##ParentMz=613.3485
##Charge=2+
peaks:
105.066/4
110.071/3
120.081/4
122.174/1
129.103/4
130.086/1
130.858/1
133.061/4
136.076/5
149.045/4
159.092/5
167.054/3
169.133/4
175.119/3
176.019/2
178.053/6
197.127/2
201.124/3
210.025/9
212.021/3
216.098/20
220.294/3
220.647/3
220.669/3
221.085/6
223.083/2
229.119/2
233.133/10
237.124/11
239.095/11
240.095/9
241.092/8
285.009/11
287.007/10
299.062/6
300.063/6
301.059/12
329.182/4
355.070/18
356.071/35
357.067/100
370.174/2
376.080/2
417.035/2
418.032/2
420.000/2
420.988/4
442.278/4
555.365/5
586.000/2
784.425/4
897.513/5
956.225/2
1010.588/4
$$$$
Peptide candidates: unidentified
Measured neutral mass: 1224.682 Da

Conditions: Proteins were cut into peptides with trypsin. Spectra were acquired on Orbitrap Fusion. Peaks come from MaxQuant's processed lists, in which most multiply charged fragments are given as 1+.